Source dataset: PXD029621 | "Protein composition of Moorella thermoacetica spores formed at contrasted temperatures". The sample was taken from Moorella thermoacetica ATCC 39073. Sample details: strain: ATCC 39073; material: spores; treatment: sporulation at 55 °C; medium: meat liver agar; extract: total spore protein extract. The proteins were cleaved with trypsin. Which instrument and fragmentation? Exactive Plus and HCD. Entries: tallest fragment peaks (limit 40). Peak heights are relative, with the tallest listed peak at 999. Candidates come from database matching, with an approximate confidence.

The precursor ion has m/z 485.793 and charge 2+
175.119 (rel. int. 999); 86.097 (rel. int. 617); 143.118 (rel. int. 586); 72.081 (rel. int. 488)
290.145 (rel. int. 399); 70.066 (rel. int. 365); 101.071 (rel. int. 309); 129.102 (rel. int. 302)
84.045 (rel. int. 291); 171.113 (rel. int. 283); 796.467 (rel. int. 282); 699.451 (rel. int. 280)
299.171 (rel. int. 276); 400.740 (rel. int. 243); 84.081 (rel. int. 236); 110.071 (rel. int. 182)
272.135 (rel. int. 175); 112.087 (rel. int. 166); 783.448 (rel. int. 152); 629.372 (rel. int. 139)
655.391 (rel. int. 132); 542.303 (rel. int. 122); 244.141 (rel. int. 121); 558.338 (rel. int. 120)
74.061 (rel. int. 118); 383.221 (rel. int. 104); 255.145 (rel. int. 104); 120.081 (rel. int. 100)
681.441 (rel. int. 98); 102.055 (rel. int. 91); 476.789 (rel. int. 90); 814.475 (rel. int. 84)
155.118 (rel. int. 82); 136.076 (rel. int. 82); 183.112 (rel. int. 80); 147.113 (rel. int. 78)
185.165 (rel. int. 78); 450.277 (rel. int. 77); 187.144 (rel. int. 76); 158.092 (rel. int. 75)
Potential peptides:
1. AVQILRDR, probability 99%
Modified residues: none | Elemental formula: C41H75N15O12 | Share of listed intensity explained: 68% | Residues the ladder does not order: I4-R6
Assignments: 72.081 = imm(V); 84.045 = imm(Q-NH3); 86.097 = imm(L/I); 101.071 = imm(Q); 112.087 = imm(R-NH3); 143.118 = a2+; 158.092 = y1-NH3+; 171.113 = b2+; 175.119 = y1+; 272.135 = y2-H2O+; 290.145 = y2+; 299.171 = b3+; 400.740 = y6++; 450.277 = y7++; 476.789 = prec-H2O++; 542.303 = y4-NH3+; 655.391 = y5-NH3+; 681.441 = b6+; 783.448 = y6-NH3+; 796.467 = b7+